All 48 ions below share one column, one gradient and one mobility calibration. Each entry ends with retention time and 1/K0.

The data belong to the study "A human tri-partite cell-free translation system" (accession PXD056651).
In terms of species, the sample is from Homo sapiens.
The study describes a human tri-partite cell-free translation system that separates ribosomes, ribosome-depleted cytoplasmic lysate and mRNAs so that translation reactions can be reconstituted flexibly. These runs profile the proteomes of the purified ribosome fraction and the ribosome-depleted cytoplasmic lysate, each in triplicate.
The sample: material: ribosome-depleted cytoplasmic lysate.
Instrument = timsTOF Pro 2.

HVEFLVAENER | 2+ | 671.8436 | 46.2 min | 0.940
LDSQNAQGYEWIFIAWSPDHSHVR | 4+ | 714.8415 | 97.9 min | 0.926
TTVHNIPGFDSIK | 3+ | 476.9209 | 56.0 min | 0.797
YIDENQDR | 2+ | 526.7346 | 12.8 min | 0.825
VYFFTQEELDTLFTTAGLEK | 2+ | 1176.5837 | 105.0 min | 1.281
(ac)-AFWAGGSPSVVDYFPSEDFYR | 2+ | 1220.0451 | 105.6 min | 1.260
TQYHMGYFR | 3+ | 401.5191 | 37.0 min | 0.761
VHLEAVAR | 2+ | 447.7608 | 22.0 min | 0.806
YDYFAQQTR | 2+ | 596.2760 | 39.3 min | 0.896
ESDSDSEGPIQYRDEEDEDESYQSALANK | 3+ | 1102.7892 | 55.0 min | 1.038
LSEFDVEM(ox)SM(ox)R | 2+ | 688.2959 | 44.9 min | 0.925
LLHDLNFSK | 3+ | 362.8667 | 47.0 min | 0.720
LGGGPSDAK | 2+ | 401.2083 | 10.0 min | 0.714
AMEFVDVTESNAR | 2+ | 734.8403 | 60.2 min | 1.000
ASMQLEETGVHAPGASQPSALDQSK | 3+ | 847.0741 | 53.3 min | 0.974
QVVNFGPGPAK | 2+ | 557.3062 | 43.8 min | 0.869
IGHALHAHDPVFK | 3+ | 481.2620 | 22.8 min | 0.767
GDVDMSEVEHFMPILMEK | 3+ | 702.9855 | 103.8 min | 0.849
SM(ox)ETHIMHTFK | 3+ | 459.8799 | 22.3 min | 0.765
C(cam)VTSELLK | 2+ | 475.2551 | 44.3 min | 0.847
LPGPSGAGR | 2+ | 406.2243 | 42.1 min | 0.726
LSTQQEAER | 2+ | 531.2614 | 11.4 min | 0.824
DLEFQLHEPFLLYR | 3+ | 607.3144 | 101.3 min | 0.825
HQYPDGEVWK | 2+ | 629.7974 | 33.5 min | 0.927
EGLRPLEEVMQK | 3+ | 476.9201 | 59.1 min | 0.769
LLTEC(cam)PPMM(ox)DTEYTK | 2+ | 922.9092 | 59.6 min | 1.124
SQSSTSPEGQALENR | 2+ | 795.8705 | 22.4 min | 1.012
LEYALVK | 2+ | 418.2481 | 48.0 min | 0.779
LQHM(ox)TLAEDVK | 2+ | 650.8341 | 22.6 min | 0.950
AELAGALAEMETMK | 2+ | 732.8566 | 79.7 min | 1.056
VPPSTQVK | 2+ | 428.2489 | 14.0 min | 0.772
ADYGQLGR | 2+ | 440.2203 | 22.9 min | 0.772
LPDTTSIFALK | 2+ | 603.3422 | 82.7 min | 0.900
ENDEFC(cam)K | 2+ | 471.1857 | 14.3 min | 0.798
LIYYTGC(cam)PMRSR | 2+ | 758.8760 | 24.2 min | 1.083
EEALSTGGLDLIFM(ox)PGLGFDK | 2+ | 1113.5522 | 104.7 min | 1.222
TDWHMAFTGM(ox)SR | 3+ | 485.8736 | 53.5 min | 0.742
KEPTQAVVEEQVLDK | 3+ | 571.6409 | 46.5 min | 0.852
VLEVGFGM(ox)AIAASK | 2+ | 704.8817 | 72.5 min | 1.002
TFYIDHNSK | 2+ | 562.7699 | 23.8 min | 0.857
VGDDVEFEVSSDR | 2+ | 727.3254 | 50.8 min | 0.979
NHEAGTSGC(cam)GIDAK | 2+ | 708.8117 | 10.6 min | 0.942
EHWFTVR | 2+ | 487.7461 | 42.5 min | 0.819
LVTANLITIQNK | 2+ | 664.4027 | 68.1 min | 0.968
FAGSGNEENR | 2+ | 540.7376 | 10.0 min | 0.827
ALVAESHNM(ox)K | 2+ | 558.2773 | 10.0 min | 0.891
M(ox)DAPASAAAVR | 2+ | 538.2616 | 20.6 min | 0.844
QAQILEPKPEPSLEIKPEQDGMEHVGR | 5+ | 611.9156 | 60.6 min | 0.919